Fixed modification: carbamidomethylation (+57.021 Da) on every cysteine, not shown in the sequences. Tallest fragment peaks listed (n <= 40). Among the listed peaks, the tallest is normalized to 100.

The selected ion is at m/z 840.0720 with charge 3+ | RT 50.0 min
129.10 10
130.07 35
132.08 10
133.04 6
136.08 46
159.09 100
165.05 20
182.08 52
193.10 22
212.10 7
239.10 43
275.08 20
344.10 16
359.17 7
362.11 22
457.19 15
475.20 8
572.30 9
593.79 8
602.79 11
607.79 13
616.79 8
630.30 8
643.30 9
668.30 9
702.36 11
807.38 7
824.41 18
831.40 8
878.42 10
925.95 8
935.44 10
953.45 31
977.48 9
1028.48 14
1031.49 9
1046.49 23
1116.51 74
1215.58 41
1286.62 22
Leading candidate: CNSIKVEGGTWAVYERPNFAGY
ID confidence: confident
Next best: none in contention
Elemental formula: C113H164N30O34S
Theoretical neutral mass: 2517.1747 Da
Precursor mass error: +7.7 ppm
Bonds covered: 15 of 21
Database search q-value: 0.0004
Stretches of unproven order: C1-N2, K5-V6, G8-T10, P17-N18, F19-A20
Identified fragments: 182.08 [y1] | 239.10 [y2] | 668.30 [y6] | 824.41 [y7] | 953.45 [y8] | 1116.51 [y9] | 1215.58 [y10] | 1286.62 [y11] | 275.08 [b2] | 362.11 [b3] | 475.20 [b4] | 702.36 [b6] | 831.40 [b7] | 1046.49 [b10] | 616.79 [b11^2+] | 925.95 [b16^2+] | 1031.49 [b18^2+] | 807.38 [y7-NH3] | 935.44 [y8-H2O] | 344.10 [b3-H2O] | 457.19 [b4-H2O] | 1028.48 [b10-H2O] | 607.79 [b11-H2O^2+] | 643.30 [b12-H2O^2+] | 133.04 [a1] | 212.10 [int(PN)] | 359.17 [int(TWA)] | 136.08 [Y immonium] | 159.09 [W immonium]

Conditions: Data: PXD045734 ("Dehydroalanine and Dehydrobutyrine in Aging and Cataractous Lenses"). Taxonomy: Homo sapiens. The sample: material: lens fiber cells; extract: urea-insoluble fraction; lens region: outer nucleus. Digested with trypsin. For these measurements the instrument was Q Exactive and fragmentation was done by HCD.